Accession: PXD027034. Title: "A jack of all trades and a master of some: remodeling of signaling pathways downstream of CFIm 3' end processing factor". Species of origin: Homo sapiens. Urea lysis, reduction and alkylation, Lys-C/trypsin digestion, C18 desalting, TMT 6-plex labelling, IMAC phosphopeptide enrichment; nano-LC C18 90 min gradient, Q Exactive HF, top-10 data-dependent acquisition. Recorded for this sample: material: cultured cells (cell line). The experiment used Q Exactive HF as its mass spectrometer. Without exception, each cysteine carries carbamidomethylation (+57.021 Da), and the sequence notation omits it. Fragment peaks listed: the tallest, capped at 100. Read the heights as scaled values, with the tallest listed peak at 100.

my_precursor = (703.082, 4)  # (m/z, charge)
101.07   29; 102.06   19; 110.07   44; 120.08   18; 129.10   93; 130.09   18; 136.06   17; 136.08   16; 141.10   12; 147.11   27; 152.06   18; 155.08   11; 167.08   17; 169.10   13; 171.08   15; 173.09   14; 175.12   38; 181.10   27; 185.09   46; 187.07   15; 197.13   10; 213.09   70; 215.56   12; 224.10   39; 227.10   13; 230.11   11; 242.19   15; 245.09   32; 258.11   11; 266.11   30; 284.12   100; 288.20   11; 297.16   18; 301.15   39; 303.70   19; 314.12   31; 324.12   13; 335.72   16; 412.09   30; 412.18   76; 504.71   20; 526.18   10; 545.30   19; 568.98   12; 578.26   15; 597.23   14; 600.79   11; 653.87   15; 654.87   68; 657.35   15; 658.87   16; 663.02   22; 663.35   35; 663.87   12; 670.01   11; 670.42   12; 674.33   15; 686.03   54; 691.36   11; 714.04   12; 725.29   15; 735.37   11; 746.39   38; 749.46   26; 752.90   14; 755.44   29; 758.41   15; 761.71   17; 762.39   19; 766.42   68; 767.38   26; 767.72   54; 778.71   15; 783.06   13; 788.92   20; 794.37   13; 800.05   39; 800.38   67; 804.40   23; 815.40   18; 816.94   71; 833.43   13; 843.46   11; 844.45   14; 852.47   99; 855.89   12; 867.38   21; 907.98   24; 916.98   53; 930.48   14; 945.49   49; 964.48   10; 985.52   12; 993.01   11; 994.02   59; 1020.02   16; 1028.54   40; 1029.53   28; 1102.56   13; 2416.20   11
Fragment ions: {"147.11": "y1", "749.46": "y6", "658.87": "y12++", "766.42": "y14++", "816.94": "y15++", "852.47": "y16++", "916.98": "y17++", "945.49": "y18++", "994.02": "y19++", "663.02": "y19+++", "800.05": "y22+++", "674.33": "y25++++", "213.09": "b2", "284.12": "b3", "412.18": "b4", "129.10": "y1-H2O", "130.09": "y1-NH3", "242.19": "y2-H2O", "843.46": "y16-H2O++", "907.98": "y17-H2O++", "985.52": "y19-NH3++", "1028.54": "y20-H3PO4++", "266.11": "b3-H2O", "725.29": "b7-H3PO4", "185.09": "a2", "258.11": "internal GEA", "297.16": "internal PAQ", "301.15": "internal ATQ", "412.09": "internal PM[+15.9949]S[+79.9663]", "101.07": "Q immonium", "102.06": "E immonium", "136.08": "Y immonium", "663.35": "y19+++ M+1", "800.38": "y22+++ M+1"}
Best candidate: DPAQPM[+15.9949]S[+79.9663]PGEATQSGARPADRYGLLK
ID confidence: 0.99
Alternative assignments: -
Mods: oxidation on M6 and phosphorylation on S7
Chemical formula: C115H186N35O43PS
Theoretical neutral mass: 2808.2902 Da
Protein: Myb-binding protein 1A (MYBBP1A, Q9BQG0)
Measured neutral mass: 2808.299 Da
Order taken from the database: P5-S7, Q13-S14, G15-D20, R21-L25